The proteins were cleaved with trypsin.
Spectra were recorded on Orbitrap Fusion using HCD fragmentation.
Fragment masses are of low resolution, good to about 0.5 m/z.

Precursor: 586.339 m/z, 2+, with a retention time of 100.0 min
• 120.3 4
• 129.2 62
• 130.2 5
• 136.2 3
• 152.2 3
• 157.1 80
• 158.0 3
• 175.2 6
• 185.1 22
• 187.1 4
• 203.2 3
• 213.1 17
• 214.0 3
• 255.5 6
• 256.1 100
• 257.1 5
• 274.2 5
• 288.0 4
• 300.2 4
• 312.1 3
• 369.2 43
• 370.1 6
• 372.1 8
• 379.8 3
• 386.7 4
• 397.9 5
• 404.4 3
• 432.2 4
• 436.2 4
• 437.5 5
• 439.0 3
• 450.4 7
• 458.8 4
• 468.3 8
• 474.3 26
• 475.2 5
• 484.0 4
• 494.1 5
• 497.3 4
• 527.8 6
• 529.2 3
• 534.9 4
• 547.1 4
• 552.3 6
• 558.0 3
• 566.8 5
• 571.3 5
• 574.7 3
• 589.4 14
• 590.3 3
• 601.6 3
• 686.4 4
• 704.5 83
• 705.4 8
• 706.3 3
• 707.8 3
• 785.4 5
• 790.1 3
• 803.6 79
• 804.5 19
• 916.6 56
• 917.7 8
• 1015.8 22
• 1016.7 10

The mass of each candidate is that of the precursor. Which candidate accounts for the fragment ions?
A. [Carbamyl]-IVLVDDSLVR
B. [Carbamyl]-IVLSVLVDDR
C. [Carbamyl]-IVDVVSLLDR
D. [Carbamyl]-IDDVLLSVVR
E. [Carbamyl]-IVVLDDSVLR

Candidate A, [Carbamyl]-IVLVDDSLVR. Matching the b and y ions to the spectrum gives 14 for A, 8 for B, 6 for C, 8 for D and 12 for E.

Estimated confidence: good, 90%
Peak annotations: y1 (175.2); y2 (274.2); y4 (474.3); y5 (589.4); y6 (704.5); y7 (803.6); y8 (916.6); y9 (1015.8); b1 (157.1); b2 (256.1); b3 (369.2); b4 (468.3); y5-H2O (571.3); y6-H2O (686.4); b4-H2O (450.4); a1 (129.2); b3 iso1 (370.1); y4 iso1 (475.2); y5 iso1 (590.3); y6 iso1 (705.4); y7 iso1 (804.5); y8 iso1 (917.7); y9 iso1 (1016.7)